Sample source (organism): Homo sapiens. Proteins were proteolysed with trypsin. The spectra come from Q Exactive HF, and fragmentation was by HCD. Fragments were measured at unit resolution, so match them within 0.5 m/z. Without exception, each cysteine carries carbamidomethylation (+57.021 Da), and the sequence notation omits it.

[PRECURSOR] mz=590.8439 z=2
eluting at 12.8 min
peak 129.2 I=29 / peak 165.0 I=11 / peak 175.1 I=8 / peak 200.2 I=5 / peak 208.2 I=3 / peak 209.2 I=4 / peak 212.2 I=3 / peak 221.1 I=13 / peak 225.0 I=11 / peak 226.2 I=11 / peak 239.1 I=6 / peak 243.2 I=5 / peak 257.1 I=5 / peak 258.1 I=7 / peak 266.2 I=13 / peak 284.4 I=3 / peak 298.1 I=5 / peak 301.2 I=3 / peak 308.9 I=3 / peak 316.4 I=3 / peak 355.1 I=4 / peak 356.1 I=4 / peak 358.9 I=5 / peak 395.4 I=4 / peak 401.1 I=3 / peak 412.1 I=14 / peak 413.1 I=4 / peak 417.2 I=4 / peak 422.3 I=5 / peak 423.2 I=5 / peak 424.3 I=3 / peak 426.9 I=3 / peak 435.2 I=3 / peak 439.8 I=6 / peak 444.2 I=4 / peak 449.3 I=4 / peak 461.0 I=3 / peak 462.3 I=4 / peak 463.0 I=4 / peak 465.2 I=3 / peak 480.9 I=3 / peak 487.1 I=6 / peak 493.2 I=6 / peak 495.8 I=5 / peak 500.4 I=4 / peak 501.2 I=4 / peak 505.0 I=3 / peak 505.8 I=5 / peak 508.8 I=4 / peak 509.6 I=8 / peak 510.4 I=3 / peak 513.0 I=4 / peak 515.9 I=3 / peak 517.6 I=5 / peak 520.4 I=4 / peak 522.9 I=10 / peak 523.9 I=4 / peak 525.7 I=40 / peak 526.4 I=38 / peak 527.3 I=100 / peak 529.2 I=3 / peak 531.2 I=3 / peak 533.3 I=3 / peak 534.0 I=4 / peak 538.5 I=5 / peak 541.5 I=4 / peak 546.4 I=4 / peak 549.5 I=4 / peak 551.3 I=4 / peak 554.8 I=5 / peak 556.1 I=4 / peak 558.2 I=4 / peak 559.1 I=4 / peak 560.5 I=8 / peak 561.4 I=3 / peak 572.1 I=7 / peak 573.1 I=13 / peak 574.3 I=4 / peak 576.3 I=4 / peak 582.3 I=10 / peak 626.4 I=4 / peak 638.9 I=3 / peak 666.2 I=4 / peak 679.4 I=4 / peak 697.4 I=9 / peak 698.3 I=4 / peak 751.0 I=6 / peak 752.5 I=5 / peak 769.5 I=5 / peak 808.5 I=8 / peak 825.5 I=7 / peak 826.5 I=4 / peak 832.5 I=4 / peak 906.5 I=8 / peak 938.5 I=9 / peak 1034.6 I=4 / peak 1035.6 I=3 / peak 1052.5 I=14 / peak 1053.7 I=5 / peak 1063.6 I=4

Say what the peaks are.
ion	m/z
y(3) +HQK	412.1
y(5) +TL	626.4
y(6) +A	697.4
y(7) +Q	825.5
y(8) +I	938.5
y(9) +N	1052.5
b(2) +KN	243.2
b(7)	769.5
b(8) +H	906.5
y(2)-H2O	257.1
y(2)-NH3	258.1
y(6)-H2O	679.4
b(2)-H2O	225.0
b(7)-NH3	752.5
y(1)-H2O or y(2)-H2O^2	129.2
y(3)+i	413.1
y(6)+i	698.3
y(7)+i	826.5
y(9)+i	1053.7

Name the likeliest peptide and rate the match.
1. KNIQATLHQK (99%)

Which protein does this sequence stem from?
Early endosome antigen 1 (EEA1, Q15075), residues 333 to 342.

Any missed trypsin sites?
Count: 1. Location: after K1.